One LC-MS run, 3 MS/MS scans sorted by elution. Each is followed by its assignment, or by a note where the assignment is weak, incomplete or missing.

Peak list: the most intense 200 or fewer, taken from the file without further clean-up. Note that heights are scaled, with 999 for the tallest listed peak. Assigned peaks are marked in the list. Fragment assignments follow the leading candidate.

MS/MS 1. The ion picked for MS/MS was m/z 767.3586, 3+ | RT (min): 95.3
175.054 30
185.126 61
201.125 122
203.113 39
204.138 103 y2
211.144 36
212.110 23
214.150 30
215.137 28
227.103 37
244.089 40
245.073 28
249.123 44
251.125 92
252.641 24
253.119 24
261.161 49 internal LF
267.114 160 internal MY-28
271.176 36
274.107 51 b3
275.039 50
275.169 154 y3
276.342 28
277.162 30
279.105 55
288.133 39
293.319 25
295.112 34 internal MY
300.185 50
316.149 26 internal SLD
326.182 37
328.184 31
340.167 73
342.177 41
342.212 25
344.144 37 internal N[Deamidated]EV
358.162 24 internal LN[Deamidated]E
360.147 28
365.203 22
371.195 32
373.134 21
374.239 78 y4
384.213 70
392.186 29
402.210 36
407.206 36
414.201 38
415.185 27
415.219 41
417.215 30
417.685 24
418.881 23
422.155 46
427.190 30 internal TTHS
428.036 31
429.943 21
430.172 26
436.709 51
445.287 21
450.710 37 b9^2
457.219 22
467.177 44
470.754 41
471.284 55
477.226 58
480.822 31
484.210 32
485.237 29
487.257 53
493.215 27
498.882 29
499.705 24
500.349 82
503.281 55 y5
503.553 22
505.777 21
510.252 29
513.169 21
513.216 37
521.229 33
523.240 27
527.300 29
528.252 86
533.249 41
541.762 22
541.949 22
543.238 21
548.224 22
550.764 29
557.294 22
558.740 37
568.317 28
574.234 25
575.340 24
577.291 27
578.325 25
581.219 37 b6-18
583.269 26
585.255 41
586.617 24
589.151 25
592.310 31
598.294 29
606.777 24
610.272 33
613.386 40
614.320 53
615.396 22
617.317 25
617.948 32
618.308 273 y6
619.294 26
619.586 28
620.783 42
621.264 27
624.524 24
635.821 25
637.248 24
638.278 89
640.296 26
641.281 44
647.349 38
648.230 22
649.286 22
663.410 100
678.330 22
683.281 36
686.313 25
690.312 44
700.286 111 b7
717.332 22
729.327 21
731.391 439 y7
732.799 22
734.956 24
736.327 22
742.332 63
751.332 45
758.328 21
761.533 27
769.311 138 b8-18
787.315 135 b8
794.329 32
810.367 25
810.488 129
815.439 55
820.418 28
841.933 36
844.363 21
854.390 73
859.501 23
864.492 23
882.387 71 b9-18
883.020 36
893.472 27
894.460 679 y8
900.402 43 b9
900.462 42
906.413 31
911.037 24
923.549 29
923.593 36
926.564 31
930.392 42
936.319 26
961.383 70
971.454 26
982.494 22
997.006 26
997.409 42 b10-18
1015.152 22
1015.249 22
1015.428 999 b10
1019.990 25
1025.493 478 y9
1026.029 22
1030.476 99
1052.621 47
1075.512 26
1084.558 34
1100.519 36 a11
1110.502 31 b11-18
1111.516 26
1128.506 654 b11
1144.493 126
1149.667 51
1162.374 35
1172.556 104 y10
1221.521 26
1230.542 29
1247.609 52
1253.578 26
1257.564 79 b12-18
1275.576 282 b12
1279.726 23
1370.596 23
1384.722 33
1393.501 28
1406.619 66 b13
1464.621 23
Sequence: DGTTHSTSLDLFMYLN[Deamidated]EVAGK [0.99]
Matched intensity: 48%
Protein match: Argininosuccinate synthase (Ass1, P09034)

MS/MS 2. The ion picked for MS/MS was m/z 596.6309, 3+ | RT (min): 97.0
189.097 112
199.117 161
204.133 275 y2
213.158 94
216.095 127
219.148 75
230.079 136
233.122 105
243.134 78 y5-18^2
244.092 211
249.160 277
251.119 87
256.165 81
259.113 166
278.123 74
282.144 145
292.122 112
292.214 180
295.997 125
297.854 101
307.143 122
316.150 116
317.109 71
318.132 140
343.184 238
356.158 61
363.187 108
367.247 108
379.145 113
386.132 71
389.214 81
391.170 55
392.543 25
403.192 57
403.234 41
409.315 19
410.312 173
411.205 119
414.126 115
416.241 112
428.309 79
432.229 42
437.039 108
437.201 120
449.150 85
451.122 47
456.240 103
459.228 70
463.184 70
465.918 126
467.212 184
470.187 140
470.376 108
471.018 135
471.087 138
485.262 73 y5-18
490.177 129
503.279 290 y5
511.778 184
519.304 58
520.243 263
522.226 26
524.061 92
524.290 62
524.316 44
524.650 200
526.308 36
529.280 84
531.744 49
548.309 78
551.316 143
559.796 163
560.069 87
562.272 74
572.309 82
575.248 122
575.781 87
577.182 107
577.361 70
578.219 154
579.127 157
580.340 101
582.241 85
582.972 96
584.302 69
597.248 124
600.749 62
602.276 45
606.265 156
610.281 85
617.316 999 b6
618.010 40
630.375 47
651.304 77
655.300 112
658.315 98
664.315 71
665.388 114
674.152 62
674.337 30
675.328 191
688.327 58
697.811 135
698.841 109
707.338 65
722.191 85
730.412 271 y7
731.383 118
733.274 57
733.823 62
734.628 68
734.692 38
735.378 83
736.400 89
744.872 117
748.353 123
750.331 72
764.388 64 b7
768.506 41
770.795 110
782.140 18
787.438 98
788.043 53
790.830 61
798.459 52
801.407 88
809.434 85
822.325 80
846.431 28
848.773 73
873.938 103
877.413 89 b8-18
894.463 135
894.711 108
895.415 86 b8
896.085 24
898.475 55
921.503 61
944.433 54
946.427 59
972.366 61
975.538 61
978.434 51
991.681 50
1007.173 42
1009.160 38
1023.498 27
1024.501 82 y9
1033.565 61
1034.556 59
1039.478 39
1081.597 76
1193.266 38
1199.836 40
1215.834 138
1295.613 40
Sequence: STSLDLFMYLNEVAGK [0.75]

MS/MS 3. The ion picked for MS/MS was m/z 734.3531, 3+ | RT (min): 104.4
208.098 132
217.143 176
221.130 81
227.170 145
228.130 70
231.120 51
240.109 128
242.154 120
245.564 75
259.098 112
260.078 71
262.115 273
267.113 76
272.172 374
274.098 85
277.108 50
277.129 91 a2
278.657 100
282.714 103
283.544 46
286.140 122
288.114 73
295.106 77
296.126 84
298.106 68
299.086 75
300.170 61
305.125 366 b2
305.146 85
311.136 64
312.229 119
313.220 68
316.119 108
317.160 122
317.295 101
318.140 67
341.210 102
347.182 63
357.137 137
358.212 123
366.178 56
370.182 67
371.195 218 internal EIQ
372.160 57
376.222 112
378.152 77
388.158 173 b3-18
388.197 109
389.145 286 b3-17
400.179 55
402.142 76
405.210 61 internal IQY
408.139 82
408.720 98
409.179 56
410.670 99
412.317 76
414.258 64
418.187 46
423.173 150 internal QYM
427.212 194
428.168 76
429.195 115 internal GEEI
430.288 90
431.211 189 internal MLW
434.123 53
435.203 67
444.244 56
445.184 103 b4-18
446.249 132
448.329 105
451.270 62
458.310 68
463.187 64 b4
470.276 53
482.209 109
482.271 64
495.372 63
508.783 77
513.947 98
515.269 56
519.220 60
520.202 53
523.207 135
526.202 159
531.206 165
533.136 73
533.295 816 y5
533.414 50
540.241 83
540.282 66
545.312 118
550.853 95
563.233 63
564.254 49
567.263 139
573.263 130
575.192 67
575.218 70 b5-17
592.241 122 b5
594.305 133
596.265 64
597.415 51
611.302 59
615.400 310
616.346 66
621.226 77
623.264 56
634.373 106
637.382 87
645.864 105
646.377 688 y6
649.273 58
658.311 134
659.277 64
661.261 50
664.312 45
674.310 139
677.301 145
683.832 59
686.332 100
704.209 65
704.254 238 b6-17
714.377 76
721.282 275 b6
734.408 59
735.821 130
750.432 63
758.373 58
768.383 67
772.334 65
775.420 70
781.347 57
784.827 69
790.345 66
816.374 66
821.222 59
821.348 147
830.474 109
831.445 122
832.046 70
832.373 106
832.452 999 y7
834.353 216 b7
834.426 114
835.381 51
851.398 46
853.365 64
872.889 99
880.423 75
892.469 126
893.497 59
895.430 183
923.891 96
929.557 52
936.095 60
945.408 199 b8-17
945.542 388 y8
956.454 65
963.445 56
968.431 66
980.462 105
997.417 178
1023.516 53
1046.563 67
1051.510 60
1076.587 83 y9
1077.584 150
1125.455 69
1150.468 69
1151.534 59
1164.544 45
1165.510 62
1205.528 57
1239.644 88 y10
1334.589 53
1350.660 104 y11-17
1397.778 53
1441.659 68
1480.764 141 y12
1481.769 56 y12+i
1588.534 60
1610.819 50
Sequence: [Carbamyl]-NFTGEEIQYMLWLSADLK [0.85]
Matched intensity: 31%
Protein match: Ornithine transcarbamylase, mitochondrial (Otc, P00481)

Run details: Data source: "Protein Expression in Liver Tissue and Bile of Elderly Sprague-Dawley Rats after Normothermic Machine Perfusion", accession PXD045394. The biological material was derived from Rattus norvegicus. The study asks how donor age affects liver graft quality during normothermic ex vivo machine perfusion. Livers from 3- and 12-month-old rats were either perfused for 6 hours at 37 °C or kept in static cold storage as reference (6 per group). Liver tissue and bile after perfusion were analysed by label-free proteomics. Liver tissue homogenized and lyophilized; bile after 6 h perfusion; FASP digestion and desalting; nanoHPLC (UltiMate 3000) coupled to ESI-QTOF Impact II; ProteinScape label-free quantification, emPAI for bile. Sample conditions: strain: Sprague-Dawley; material: liver tissue. Proteins were digested with trypsin. The peptides were measured on impact II.